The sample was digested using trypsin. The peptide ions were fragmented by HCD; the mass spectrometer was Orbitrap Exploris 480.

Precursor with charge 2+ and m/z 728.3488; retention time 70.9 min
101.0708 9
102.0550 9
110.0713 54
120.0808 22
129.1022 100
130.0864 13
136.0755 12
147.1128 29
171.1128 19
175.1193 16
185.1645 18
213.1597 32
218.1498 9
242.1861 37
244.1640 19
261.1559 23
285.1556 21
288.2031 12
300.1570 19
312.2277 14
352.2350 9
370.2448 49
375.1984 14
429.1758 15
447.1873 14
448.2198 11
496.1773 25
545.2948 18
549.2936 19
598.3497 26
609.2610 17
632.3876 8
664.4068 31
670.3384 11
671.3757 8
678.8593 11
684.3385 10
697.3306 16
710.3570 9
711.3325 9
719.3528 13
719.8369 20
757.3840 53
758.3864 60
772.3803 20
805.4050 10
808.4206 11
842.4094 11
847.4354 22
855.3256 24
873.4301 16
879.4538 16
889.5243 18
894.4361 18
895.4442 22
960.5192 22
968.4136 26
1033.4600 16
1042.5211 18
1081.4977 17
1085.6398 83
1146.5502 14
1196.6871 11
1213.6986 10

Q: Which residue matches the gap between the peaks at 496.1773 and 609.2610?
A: A difference of 113.0837 is observed; it matches leucine or isoleucine (L/I), residue mass 113.0841.

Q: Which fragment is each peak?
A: 147.1128 y1, 261.1559 y2, 375.1984 y3, 847.4354 y7, 960.5192 y8, 549.2936 y9++, 496.1773 b4, 609.2610 b5, 855.3256 b7, 968.4136 b8, 1081.4977 b9, 129.1022 y1-H2O, 130.0864 y1-NH3, 719.8369 precursor-NH3++, 102.0550 imm(E), 110.0713 imm(H)

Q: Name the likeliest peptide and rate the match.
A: DNEHLMDLLNNK [0.99]

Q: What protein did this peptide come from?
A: Transcriptional regulator (BT_2978, Q8A3H6, Bacteroides thetaiotaomicron), residues 113 to 124 (other genes whose proteins hold it: 3).